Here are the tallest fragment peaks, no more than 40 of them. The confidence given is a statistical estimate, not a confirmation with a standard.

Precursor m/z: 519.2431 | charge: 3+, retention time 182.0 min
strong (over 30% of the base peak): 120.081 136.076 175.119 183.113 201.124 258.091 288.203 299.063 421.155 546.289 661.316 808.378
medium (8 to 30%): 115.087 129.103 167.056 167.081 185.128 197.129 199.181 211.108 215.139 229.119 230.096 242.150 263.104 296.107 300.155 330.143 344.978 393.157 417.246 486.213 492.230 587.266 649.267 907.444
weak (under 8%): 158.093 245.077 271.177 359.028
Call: EVPC[Carbamidomethyl]YVFDEELR, 0.99
Modifications: carbamidomethylation on C4; Elemental formula: C69H102N16O23S; Error: +3.2 ppm; Explained intensity: 65%; Backbone bonds with an ion: 8 of 11; Source protein: Cation-independent mannose-6-phosphate receptor (IGF2R, P11717); Protein's organism: Homo sapiens; Residues whose order the peaks leave open: E1-V2, P3-Y5
Peak identities:
120.081	imm. F
258.091	PC[Carbamidomethyl] internal
201.124	a2
661.316	y5
136.076	imm. Y
546.289	y4
288.203	y2
808.378	y6
421.155	PC[Carbamidomethyl]Y internal
175.119	y1
230.096	PC[Carbamidomethyl]-CO internal
417.246	y3
229.119	b2
263.104	FD internal
211.108	b2-H2O
197.129	VP internal
649.267	b5
158.093	y1-NH3
245.077	DE internal
271.177	y2-NH3

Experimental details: The sample under study is from Homo sapiens. Digestion was done with trypsin. Fragmentation technique: HCD.